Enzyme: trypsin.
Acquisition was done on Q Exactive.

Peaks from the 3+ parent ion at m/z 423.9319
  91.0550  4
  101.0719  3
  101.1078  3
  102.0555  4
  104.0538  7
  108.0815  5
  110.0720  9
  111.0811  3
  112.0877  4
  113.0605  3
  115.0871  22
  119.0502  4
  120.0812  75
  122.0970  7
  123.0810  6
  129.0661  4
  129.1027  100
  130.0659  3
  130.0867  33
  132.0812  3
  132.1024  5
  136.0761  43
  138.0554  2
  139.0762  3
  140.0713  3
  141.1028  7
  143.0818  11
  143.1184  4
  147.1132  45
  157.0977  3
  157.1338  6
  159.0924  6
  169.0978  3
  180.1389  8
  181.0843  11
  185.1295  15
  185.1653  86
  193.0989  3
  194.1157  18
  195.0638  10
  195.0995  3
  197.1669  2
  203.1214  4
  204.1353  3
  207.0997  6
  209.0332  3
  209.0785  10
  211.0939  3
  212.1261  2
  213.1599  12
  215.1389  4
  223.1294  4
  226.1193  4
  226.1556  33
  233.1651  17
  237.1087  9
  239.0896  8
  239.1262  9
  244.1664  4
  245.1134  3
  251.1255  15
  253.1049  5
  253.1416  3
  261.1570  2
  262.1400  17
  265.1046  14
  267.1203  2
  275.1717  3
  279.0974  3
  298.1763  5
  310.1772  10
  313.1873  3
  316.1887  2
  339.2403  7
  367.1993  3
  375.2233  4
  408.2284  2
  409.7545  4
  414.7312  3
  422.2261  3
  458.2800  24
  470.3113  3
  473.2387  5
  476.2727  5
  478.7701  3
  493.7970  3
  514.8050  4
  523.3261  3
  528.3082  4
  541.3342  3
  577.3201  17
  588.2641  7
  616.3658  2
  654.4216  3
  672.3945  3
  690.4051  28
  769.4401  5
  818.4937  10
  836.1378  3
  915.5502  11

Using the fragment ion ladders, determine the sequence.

Precursor neutral mass is 1268.774 Da (m/z 423.9319, charge state 3+).

y series, C-terminal end first, starting from the mass of water plus a proton (19.018):
y1 147.1132: +128.0954 = K
y2 262.1400: +115.0268 = D
y3 375.2233: +113.0833 = L/I
y4 476.2727: +101.0494 = T
y5 577.3201: +101.0474 = T
y6 690.4051: +113.0850 = L/I
y7 818.4937: +128.0886 = K
y8 915.5502: +97.0565 = P
Subtract the last y ion from the whole peptide (MH+): 354.23 = a gap, not read here

Together the steps give [354.23]PKLTTLDK, with each open stretch written as its mass. L stands for leucine or isoleucine, which have the same mass.

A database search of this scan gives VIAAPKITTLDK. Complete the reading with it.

VIAA weighs 354.227, for the gap of 354.23.
Its calculated mass is 1268.770 Da, and the precursor gives 1268.774.

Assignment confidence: 0.99
Matched peaks:
101.1078 → K immonium
129.1027 → y(1)-H2O
130.0867 → y(1)-NH3
147.1132 → y(1)
185.1653 → a(2)
213.1599 → b(2)
245.1134 → y(2)-NH3
262.1400 → y(2)
298.1763 → int ITT-H2O
316.1887 → int ITT
339.2403 → int PKI
375.2233 → y(3)
409.7545 → y(7)++
458.2800 → y(8)++
476.2727 → y(4)
493.7970 → y(9)++
541.3342 → int PKITT
577.3201 → y(5)
654.4216 → int PKITTL
672.3945 → y(6)-H2O
690.4051 → y(6)
818.4937 → y(7)
915.5502 → y(8)